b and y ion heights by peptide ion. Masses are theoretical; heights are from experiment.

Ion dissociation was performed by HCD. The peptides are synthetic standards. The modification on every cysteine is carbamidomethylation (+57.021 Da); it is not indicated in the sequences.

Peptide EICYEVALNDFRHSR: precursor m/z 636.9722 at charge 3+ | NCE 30
[175.119 11] y1
[243.134 9] b2
[351.693 16] y5^2
[399.210 2] y3
[403.165 6] b3
[409.207 2] y6^2
[466.228 7] y7^2
[522.770 14] y8^2
[558.289 50] y9^2
[607.823 63] y10^2
[672.344 85] y11^2
[702.379 8] y5
[753.876 99] y12^2
[833.891 100] y13^2

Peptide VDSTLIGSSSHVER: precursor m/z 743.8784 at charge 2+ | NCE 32
[175.119 5] y1
[215.103 9] b2
[302.135 3] b3
[304.162 3] y2
[403.182 3] b4
[403.230 3] y3
[429.707 2] y8^2
[486.249 5] y9^2
[516.266 8] b5
[540.289 3] y4
[542.791 3] y10^2
[593.315 1] y11^2
[627.321 4] y5
[629.350 1] b6
[636.831 3] y12^2
[714.353 7] y6
[801.385 12] y7
[858.406 100] y8
[971.490 64] y9
[1084.575 16] y10
[1185.622 3] y11
[1272.654 3] y12

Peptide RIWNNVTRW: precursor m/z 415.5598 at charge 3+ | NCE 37
[205.097 33] y1
[228.640 5] b3^2
[270.192 51] b2
[361.198 28] y2
[456.272 16] b3
[462.246 100] y3
[561.314 16] y4
[570.315 41] b4
[675.357 7] y5
[684.358 38] b5

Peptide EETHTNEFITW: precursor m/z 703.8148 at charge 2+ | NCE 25
[205.097 45] y1
[306.145 100] y2
[419.229 3] y3
[421.170 2] b7^2
[494.704 4] b8^2
[497.199 2] b4
[551.246 2] b9^2
[598.247 4] b5
[601.770 15] b10^2
[695.340 12] y5
[712.290 2] b6
[841.332 13] b7
[988.401 42] b8
[1101.485 74] b9
[1148.537 2] y9
[1202.532 27] b10

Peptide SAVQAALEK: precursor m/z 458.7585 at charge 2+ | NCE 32
[147.113 16] y1
[159.076 77] b2
[258.145 35] b3
[276.155 26] y2
[330.190 4] y6^2
[379.724 10] y7^2
[386.203 2] b4
[389.239 27] y3
[457.241 2] b5
[460.277 31] y4
[528.278 1] b6
[531.314 100] y5
[641.362 23] b7
[659.372 89] y6
[758.441 62] y7
[829.478 5] y8

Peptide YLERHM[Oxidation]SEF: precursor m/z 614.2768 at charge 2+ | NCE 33
[166.086 51] y1
[277.155 47] b2
[423.700 97] b6^2
[467.216 100] b7^2
[531.737 92] b8^2
[532.745 28] y8^2
[562.298 53] b4
[699.357 71] b5
[822.356 27] y6
[846.393 21] b6
[951.399 45] y7

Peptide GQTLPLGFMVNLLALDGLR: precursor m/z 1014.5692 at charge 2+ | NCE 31
[175.119 25] y1
[186.087 36] b2
[287.135 58] b3
[288.203 4] y2
[345.224 56] y3
[400.219 9] b4
[460.251 9] y4
[497.272 6] b5
[573.336 12] y5
[644.373 21] y6
[667.377 100] b7
[757.457 14] y7
[814.446 3] b8
[814.963 15] y15^2
[870.541 6] y8
[984.584 23] y9
[1083.652 18] y10
[1214.693 19] y11
[1361.761 11] y12
[1418.782 34] y13
[1531.866 7] y14
[1628.919 68] y15